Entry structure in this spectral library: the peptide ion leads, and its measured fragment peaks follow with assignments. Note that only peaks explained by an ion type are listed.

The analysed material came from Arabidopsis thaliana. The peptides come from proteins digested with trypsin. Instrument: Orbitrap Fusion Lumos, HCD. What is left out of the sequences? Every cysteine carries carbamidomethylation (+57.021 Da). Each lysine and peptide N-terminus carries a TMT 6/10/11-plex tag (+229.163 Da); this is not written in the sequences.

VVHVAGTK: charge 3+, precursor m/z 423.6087
1) mz 110.071 intens 60 <immonium H>
2) mz 230.170 intens 37 <tag ion>
3) mz 283.187 intens 31 <b3++>
4) mz 301.244 intens 9 <a1>
5) mz 329.239 intens 34 <b1>
6) mz 376.276 intens 23 <y1>
7) mz 400.313 intens 7 <a2>
8) mz 428.308 intens 100 <b2>
9) mz 477.324 intens 8 <y2>
10) mz 516.334 intens 3 <y3-H2O>
11) mz 534.345 intens 37 <y3>
12) mz 537.372 intens 11 <a3>
13) mz 565.366 intens 42 <b3>
14) mz 587.373 intens 3 <y4-H2O>
15) mz 605.383 intens 52 <y4>
16) mz 704.451 intens 6 <y5>
Conf.: confident

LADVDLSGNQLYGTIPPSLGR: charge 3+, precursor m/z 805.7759
1) mz 136.076 intens 7 <immonium Y>
2) mz 175.119 intens 4 <y1>
3) mz 230.170 intens 5 <tag ion>
4) mz 259.104 intens 6 <internal SGN>
5) mz 313.685 intens 11 <y6++>
6) mz 343.254 intens 4 <b1>
7) mz 529.315 intens 25 <b3>
8) mz 609.337 intens 12 <y6-NH3>
9) mz 626.363 intens 100 <y6>
10) mz 628.386 intens 14 <b4>
11) mz 739.447 intens 10 <y7>
12) mz 743.414 intens 67 <b5>
13) mz 840.493 intens 8 <y8>
14) mz 856.498 intens 38 <b6>
15) mz 897.516 intens 40 <y9>
16) mz 925.519 intens 5 <b7-H2O>
17) mz 943.530 intens 17 <b7>
18) mz 982.541 intens 4 <b8-H2O>
19) mz 1000.552 intens 12 <b8>
20) mz 1042.569 intens 7 <y10-H2O>
21) mz 1060.579 intens 42 <y10>
22) mz 1114.594 intens 13 <b9>
23) mz 1173.664 intens 10 <y11>
24) mz 1242.653 intens 13 <b10>
25) mz 1355.736 intens 5 <b11>
Conf.: confident

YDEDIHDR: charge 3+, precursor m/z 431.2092
1) mz 110.072 intens 53 <immonium H>
2) mz 136.076 intens 13 <immonium Y>
3) mz 158.093 intens 16 <y1-NH3>
4) mz 175.119 intens 100 <y1>
5) mz 214.107 intens 69 <y3++>
6) mz 230.171 intens 92 <tag ion>
7) mz 253.094 intens 15 <internal HD>
8) mz 270.648 intens 12 <y4++>
9) mz 290.146 intens 46 <y2>
10) mz 393.235 intens 20 <b1>
11) mz 410.180 intens 10 <y3-NH3>
12) mz 427.206 intens 87 <y3>
13) mz 508.262 intens 73 <b2>
14) mz 540.292 intens 15 <y4>
15) mz 609.310 intens 15 <a3>
16) mz 637.304 intens 30 <b3>
17) mz 752.331 intens 89 <b4>
Conf.: confident

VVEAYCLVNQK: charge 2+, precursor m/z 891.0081
1) mz 136.076 intens 12 <immonium Y>
2) mz 230.170 intens 100 <tag ion>
3) mz 301.244 intens 27 <a1>
4) mz 329.239 intens 38 <b1>
5) mz 376.277 intens 40 <y1>
6) mz 428.308 intens 23 <b2>
7) mz 504.336 intens 18 <y2>
8) mz 557.351 intens 38 <b3>
9) mz 600.392 intens 12 <a4>
10) mz 618.379 intens 33 <y3>
11) mz 628.388 intens 28 <b4>
12) mz 717.448 intens 18 <y4>
13) mz 791.452 intens 19 <b5>
14) mz 830.532 intens 12 <y5>
15) mz 882.497 intens 16 <parent-NH3++>
16) mz 923.487 intens 9 <a6>
17) mz 951.483 intens 22 <b6>
18) mz 990.563 intens 12 <y6>
19) mz 1064.570 intens 20 <b7>
20) mz 1153.625 intens 15 <y7>
21) mz 1163.640 intens 13 <b8>
22) mz 1224.662 intens 13 <y8>
23) mz 1353.702 intens 15 <y9>
24) mz 1452.774 intens 13 <y10>
Conf.: confident

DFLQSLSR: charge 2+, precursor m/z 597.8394
1) mz 175.119 intens 73 <y1>
2) mz 230.170 intens 100 <tag ion>
3) mz 245.124 intens 32 <y2-NH3>
4) mz 345.198 intens 64 <b1>
5) mz 462.269 intens 20 <y4>
6) mz 492.267 intens 41 <b2>
7) mz 588.833 intens 58 <parent-H2O++>
8) mz 590.326 intens 21 <y5>
9) mz 605.351 intens 62 <b3>
10) mz 703.412 intens 27 <y6>
11) mz 733.410 intens 58 <b4>
12) mz 802.431 intens 31 <b5-H2O>
13) mz 820.442 intens 81 <b5>
14) mz 850.479 intens 86 <y7>
Conf.: confident